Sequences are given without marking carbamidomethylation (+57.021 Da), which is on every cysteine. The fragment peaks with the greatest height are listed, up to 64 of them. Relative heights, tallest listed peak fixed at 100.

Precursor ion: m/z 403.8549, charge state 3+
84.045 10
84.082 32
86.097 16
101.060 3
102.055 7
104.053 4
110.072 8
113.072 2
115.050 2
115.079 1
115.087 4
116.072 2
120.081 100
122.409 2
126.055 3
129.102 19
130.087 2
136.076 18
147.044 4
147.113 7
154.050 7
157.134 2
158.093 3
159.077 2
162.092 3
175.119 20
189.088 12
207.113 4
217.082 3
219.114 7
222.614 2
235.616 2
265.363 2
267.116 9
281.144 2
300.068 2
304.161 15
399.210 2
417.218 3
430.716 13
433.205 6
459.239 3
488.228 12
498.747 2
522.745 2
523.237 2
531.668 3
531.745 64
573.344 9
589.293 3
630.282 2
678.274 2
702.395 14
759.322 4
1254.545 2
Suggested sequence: FSDRDGVEER
Reliability: secure
Mods: none; Formula: C49H76N16O20; Share of listed intensity explained: 54%; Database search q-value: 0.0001; Taxon: Toxoplasma gondii
What each peak is: 84.045 [E-H2O immonium] | 102.055 [E immonium] | 120.081 [F immonium] | 158.093 [y1-NH3] | 175.119 [y1] | 207.113 [a2] | 304.161 [y2] | 430.716 [y7++] | 433.205 [y3] | 488.228 [y8++] | 522.745 [y9-H2O++] | 523.237 [y9-NH3++] | 531.745 [y9++] | 589.293 [y5]

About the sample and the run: Origin (species): Toxoplasma gondii GT1. Digestion was done with trypsin. MS/MS acquired on Q Exactive Plus.